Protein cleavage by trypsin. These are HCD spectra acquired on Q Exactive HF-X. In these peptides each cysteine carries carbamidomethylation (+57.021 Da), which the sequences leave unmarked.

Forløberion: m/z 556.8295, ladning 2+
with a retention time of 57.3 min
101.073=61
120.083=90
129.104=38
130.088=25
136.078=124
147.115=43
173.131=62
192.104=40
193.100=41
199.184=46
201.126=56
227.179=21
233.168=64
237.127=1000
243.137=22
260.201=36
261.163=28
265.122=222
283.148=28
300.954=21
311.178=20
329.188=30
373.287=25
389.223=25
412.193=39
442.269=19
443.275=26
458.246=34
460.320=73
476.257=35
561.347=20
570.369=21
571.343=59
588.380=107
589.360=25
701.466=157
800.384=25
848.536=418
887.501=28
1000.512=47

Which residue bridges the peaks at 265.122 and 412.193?
That is a gap of 147.071, so it matches phenylalanine (F) (residue mass 147.068).

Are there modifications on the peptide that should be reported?
No.

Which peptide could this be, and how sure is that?
TYFIQSLLK (99%)

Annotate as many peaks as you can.
y1 147.115
y2 260.201
y3 373.287
y4 460.320
y5 588.380
y6 701.466
y7 848.536
b2 265.122
b3 412.193
y1-H2O 129.104
y1-NH3 130.088
y5-H2O 570.369
a2 237.127
SL-CO internal 173.131
LL-CO internal 199.184
SL internal 201.126
LL internal 227.179
FI-CO internal 233.168
FI internal 261.163
IQS-H2O internal 311.178
IQS internal 329.188
FIQ internal 389.223
FIQS internal 476.257
immonium Q 101.073
immonium F 120.083
immonium Y 136.078

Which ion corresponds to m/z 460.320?
The ion y4 accounts for m/z 460.320: the last 4 residues (SLLK), charge 1+.